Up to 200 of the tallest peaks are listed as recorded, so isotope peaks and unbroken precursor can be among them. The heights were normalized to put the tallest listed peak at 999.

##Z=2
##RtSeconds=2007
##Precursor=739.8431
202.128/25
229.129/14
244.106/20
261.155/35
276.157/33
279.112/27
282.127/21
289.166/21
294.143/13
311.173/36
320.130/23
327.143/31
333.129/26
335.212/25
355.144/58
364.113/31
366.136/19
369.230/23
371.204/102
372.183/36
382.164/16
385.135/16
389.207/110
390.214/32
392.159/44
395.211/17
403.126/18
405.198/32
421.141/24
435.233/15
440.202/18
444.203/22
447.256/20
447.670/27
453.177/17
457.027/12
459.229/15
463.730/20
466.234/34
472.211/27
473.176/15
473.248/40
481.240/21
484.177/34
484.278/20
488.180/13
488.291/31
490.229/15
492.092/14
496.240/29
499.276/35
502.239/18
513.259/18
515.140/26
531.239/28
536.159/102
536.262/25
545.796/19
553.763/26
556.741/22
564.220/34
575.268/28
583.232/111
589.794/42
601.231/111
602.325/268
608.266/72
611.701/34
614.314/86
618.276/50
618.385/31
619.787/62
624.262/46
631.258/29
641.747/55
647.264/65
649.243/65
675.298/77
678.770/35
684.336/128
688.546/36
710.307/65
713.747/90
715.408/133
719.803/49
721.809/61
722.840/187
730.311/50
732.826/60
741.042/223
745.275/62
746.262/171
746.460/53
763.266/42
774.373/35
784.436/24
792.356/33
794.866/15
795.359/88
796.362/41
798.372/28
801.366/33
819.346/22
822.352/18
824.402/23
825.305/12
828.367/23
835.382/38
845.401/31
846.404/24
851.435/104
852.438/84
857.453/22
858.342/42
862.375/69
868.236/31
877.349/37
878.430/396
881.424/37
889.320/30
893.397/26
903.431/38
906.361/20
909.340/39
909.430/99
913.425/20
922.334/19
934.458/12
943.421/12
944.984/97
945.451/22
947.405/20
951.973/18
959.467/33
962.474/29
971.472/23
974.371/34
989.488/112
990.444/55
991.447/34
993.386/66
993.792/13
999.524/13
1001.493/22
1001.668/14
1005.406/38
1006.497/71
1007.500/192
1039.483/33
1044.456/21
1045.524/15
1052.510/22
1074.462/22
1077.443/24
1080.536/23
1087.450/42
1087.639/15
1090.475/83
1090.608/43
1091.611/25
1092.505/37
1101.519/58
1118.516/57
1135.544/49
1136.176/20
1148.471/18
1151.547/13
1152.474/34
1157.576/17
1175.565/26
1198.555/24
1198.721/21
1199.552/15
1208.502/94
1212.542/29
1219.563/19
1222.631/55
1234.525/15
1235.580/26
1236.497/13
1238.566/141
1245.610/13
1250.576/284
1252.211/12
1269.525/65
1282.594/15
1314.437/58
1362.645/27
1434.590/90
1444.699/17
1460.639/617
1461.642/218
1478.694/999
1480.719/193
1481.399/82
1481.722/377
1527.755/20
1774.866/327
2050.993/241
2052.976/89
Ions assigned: y2 (261.155) | y3-H2O (371.204) | y3-NH3 (372.183) | y3 (389.207) | y3 M+1 (390.214) | internal-EQM(diox)-H2O (403.126) | internal-EQM(diox) (421.141) | y4 (488.291) | internal-M(diox)LNV (490.229) | b5-H2O (583.232) | y5 (602.325) | y6 (715.408) | b6-H2O (746.262) | b7 (877.349) | y7 (878.430) | b8-NH3 (974.371) | y8-NH3 (989.488) | y8 (1006.497) | b9 (1090.475) | y9-NH3 (1118.516) | y9 (1135.544) | y10 (1250.576)
Ranked matches:
#1 EVDEQM(diox)LNVQNK	90%
Modifications: dioxidation on M6
Monoisotopic mass: 1477.6719 Da
Mass error: -0.2 ppm
Share of listed intensity explained: 19%
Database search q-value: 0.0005
Neutral mass: 1477.672 Da
Residues the ladder does not order: E1-V2, N11-K12

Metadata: Organism: Homo sapiens. The study examines protein persulfidation and total proteome changes in esophageal epithelium across healthy squamous, reflux-exposed (GERD) and metaplastic (Barrett's esophagus) tissue from patients. Experimental models altering hydrogen sulfide levels are also used. The sample: material: esophageal biopsy. Digestion enzyme: trypsin. The instrument was timsTOF Pro 2.